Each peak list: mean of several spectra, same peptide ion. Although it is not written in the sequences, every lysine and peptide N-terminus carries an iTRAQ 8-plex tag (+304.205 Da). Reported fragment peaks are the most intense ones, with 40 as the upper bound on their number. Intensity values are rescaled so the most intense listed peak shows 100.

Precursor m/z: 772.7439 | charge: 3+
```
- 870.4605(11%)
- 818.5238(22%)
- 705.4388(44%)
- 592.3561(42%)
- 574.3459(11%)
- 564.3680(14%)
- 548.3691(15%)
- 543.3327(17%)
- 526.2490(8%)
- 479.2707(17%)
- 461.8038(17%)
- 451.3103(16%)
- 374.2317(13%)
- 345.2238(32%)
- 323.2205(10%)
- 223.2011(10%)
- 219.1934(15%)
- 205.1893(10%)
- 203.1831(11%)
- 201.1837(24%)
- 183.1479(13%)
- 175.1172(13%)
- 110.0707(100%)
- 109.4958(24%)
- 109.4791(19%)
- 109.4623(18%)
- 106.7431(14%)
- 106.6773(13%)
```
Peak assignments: 110.0707 (imm H), 175.1172 (y1), 345.2238 (y3), 479.2707 (b2), 526.2490 (int. PIAED), 574.3459 (b3-H2O), 592.3561 (b3), 705.4388 (b4), 818.5238 (b5), 870.4605 (y8)
Possible sequences:
- SSLLLHMDGTSPIAEDIGR | 90%
PTMs: only the fixed ones
Share of listed intensity explained: 52%
Bonds covered: 7 of 18
Stretches of unproven order: S1-S2, H6-S11, P12-D16, I17-G18

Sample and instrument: Organism(s): Arabidopsis thaliana. Fragmentation technique: HCD.